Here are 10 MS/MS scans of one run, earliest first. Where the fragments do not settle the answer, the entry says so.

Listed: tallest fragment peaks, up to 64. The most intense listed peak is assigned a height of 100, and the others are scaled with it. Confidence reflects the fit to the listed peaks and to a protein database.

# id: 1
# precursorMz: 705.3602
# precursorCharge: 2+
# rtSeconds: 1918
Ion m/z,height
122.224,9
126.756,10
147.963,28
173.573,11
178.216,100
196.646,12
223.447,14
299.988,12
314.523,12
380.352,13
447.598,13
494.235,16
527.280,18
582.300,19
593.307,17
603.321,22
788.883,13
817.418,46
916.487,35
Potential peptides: {"VEQHVVDGK(+114.04)ER": "probable, 90%"}
Calculated mass: 1408.7059 Da; Precursor mass error: -0.0 ppm; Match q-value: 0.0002; Protein: RNA-splicing ligase RtcB homolog (RTCB, Q9Y3I0); Taxon: Homo sapiens; Order not fixed by the main ion series: V1-Q3, V6-D7, G8-R11
Matched peaks:
b4	494.235
y8²⁺	527.280
y9-H2O²⁺	582.300
b5	593.307
y4	603.321
y6	817.418
y7	916.487

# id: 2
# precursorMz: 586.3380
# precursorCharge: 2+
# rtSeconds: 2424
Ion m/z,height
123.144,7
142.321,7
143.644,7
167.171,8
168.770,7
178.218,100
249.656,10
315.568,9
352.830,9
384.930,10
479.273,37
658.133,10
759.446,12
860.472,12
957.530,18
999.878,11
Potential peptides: {"LTPTELK(+114.04)QK": "possible, 50%", "LTPTELKQK(+114.04)": "possible, 40%"}
The fragments leave the site open.
Protein: Bifunctional 3'-phosphoadenosine 5'-phosphosulfate synthase 1 (PAPSS1, O43252); Taxon: Homo sapiens
Matched peaks (top candidate):
y7²⁺	479.273
y5	759.446
y6	860.472
y7	957.530

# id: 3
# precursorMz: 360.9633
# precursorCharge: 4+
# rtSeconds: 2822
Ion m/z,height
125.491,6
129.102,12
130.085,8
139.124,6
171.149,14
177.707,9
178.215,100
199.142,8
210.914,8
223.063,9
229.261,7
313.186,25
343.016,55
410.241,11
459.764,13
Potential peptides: {"VVNPLFEK(+114.04)RPK": "probable, 85%", "VVNPLFEKRPK(+114.04)": "unlikely, 5%"}
The fragments leave the site open.
Calculated mass: 1439.8249 Da; Precursor mass error: -0.5 ppm; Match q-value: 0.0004; Protein: Large ribosomal subunit protein eL8 (RPL7A, P62424); Taxon: Homo sapiens; Order not fixed by the main ion series: F6-K11
Matched peaks (top candidate):
y1-H2O	129.102
y1-NH3	130.085
a2	171.149
b2	199.142
b3	313.186
b4	410.241
y6²⁺	459.764

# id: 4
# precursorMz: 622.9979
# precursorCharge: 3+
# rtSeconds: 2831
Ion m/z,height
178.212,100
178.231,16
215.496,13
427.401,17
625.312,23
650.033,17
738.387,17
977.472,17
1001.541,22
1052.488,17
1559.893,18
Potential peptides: {"RPDQQLQGEGK(+114.04)IIDR": "possible, 60%"}
Matched peaks:
b5	625.312
b6	738.387
y8	1001.541

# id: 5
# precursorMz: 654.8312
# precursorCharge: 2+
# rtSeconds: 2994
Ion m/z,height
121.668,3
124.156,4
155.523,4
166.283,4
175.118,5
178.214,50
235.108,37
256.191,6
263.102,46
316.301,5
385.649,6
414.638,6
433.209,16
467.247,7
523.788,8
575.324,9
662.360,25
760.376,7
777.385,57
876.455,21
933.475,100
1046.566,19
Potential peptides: {"DFIGVDSTGK(+114.04)R": "confident, 99%"}
Calculated mass: 1307.6470 Da; Precursor mass error: +0.7 ppm; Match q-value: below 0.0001; Protein: Translation initiation factor eIF2B subunit gamma (EIF2B3, Q9NR50); Taxon: Homo sapiens; Order not fixed by the main ion series: D1-F2, T8-K10
Matched peaks:
y1	175.118
a2	235.108
b2	263.102
b4	433.209
y8²⁺	467.247
y9²⁺	523.788
y4	575.324
y5	662.360
y6	777.385
y7	876.455
y8	933.475
y9	1046.566

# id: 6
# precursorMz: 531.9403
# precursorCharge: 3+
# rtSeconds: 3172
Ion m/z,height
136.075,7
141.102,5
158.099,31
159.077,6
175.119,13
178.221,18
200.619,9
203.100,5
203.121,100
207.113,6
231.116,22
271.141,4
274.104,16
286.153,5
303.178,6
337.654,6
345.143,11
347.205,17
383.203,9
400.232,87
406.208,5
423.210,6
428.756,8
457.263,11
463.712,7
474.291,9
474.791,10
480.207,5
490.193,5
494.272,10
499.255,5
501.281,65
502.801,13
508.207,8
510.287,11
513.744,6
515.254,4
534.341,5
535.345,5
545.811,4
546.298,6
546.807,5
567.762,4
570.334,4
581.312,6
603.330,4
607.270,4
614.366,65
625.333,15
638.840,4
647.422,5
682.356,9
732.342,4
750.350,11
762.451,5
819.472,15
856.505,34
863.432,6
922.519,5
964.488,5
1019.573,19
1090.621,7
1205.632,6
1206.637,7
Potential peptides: {"MVSADAYK(+114.04)ITPGAR": "confident, 99%"}
Calculated mass: 1592.7981 Da; Precursor mass error: +0.6 ppm; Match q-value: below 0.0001; Protein: 2',3'-cyclic-nucleotide 3'-phosphodiesterase (CNP, P09543); Taxon: Homo sapiens; Order not fixed by the main ion series: M1-V2, G12-A13
Matched peaks:
immonium Y	136.075
int(SA)	159.077
y1	175.119
y4²⁺	200.619
a2	203.121
b2	231.116
int(SAD)	274.104
y3-NH3	286.153
y3	303.178
int(SADA)	345.143
y4-NH3	383.203
y4	400.232
int(YK(+114.04))	406.208
y7²⁺	428.756
y5	501.281
y8²⁺	510.287
y9²⁺	545.811
y6	614.366
y11²⁺	638.840
y12²⁺	682.356
y7	856.505
y8	1019.573
y10	1205.632
y10 M+1	1206.637

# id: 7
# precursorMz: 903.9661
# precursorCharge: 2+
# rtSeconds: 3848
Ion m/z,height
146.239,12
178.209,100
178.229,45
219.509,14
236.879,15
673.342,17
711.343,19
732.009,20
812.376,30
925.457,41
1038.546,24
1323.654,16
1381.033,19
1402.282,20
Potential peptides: {"(-17.03)-QTVQSK(+114.04)ILTTGENYK": "probable, 90%"}
Calculated mass: 1805.9159 Da; Precursor mass error: +0.9 ppm; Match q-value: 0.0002; Protein: Baculoviral IAP repeat-containing protein 2 (BIRC2, Q13490); Taxon: Homo sapiens; Order not fixed by the main ion series: Q1-K6, T10-K15
Matched peaks:
y6	711.343
y7	812.376
y8	925.457
y9	1038.546

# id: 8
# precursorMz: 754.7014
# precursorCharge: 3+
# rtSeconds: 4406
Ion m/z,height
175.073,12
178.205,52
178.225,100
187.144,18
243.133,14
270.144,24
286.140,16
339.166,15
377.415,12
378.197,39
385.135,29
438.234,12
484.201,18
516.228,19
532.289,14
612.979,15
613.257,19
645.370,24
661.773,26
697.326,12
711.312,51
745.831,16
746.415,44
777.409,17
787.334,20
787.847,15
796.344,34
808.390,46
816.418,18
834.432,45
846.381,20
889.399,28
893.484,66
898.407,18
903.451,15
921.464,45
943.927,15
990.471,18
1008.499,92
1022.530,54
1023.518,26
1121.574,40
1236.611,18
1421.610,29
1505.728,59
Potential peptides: {"GDLETLQPGDDVEFTIK(+114.04)DR": "confident, 99%"}
Calculated mass: 2261.0812 Da; Precursor mass error: +0.5 ppm; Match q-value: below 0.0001; Protein: Cold shock domain-containing protein E1 (CSDE1, O75534); Taxon: Homo sapiens; Order not fixed by the main ion series: G1-L3, E4-T5, L6-Q7, P8-D10, K17-R19
Matched peaks:
b3	286.140
int(PGDD)	385.135
y6-H2O²⁺	438.234
int(PGDDV)	484.201
b5	516.228
y3	532.289
y4	645.370
y5	746.415
y13-H2O²⁺	808.390
y6	893.484
y7	1022.530
y8	1121.574
y9	1236.611
y12	1505.728

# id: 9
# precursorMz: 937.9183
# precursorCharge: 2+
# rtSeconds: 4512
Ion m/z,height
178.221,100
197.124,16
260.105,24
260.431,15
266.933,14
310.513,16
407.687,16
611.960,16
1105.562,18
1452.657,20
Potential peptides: {"MQYSMEYFQFMK(+114.04)K": "likely, 80%", "MQYSMEYFQFMKK(+114.04)": "unlikely, 10%"}
The fragments leave the site open.
Protein: Ubiquitin carboxyl-terminal hydrolase 9X (USP9X, Q93008); Taxon: Homo sapiens
Matched peaks (top candidate):
b2	260.105
y7	1105.562
y10	1452.657

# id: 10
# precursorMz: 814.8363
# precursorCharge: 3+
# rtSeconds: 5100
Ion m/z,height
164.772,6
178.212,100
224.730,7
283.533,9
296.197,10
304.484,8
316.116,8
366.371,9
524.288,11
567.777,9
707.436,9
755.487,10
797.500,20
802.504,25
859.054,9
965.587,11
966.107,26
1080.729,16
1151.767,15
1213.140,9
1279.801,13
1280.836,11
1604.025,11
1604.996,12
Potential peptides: {"VPLAESKLLPAK(+114.04)RGLLEKPLR": "possible, 40%", "VPLAESK(+114.04)LLPAKRGLLEKPLR": "unlikely, 15%"}
The fragments leave the site open.
Matched peaks (top candidate):
y6	755.487
b17²⁺	965.587
y13	1604.996

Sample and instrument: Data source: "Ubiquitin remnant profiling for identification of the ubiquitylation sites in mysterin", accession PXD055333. The biological source of the sample is Homo sapiens. Sample details: strain: HEK293T; material: cells; genotype: mysterin ATPase mutant (K2426A/K2775A) overexpression; extract: K-ε-GG ubiquitin remnant peptide enrichment. The enzyme used for digestion was trypsin. Fragmentation was carried out by HCD, with Orbitrap Fusion Lumos as the instrument.